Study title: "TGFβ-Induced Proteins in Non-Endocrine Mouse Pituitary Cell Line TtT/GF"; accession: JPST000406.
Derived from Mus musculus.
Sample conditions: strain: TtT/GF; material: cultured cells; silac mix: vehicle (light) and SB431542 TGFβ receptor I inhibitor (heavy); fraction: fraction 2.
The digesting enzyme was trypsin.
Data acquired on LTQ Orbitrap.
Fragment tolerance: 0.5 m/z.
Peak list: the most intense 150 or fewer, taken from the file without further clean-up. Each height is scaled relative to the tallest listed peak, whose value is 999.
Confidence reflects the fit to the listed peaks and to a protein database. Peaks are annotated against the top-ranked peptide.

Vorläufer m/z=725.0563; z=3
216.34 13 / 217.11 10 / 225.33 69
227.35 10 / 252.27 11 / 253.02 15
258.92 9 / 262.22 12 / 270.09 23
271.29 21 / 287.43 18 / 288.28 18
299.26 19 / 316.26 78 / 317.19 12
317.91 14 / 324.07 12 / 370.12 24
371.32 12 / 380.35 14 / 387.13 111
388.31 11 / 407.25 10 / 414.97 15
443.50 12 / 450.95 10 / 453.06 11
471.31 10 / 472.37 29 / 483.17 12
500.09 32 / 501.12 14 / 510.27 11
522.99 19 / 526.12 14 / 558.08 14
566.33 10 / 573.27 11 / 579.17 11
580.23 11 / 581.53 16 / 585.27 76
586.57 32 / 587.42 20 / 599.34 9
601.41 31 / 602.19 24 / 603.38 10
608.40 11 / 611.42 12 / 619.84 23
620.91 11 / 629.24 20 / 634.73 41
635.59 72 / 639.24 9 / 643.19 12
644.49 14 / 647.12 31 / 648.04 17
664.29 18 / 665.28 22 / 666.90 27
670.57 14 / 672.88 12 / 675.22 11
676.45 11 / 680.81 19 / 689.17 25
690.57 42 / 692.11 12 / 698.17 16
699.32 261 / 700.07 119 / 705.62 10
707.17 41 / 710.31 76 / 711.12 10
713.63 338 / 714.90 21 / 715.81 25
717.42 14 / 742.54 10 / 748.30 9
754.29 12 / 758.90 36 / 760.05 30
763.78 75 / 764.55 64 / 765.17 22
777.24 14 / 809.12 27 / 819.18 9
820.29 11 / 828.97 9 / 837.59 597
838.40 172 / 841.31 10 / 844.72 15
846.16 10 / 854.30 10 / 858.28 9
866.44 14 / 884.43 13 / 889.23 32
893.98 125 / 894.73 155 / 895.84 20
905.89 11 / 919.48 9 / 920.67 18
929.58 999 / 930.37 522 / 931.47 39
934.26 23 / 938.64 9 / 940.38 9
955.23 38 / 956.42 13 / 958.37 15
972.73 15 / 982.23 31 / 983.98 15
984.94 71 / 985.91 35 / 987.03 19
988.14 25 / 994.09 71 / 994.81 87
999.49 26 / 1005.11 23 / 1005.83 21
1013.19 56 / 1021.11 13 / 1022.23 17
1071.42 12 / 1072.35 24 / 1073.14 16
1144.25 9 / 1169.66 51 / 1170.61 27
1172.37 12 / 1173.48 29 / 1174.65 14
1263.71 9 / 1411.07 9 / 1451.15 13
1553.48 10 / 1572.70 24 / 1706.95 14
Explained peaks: y(10) (1169.66), y(10)++ (585.27), y(14)++ (837.59), y(15)++ +L (893.98), y(16)++ +A (929.58), y(17)++ +E (994.09), b(2) +WE (316.26), b(3) +A (387.13), b(4) +L (500.09), b(5) +F (647.12), y(12)++ or y(6)-H2O (699.32), b(3) iso1 (388.31), b(4) iso1 (501.12), b(5) iso1 (648.04), y(10) iso1 (1170.61)
First choice: WEALFEEVPELLTEAEK[Label:13C(6)]K[Label:13C(6)]
Confidence: 99%
Calculated monoisotopic mass: 2172.1393 Da
Explained intensity: 39%
Backbone bonds with an ion: 6 of 17
Source protein: Bifunctional purine biosynthesis protein ATIC (Atic, Q9CWJ9)
Protein positions: 508-525
Order not fixed by the main ion series: E6-V8, P9-K18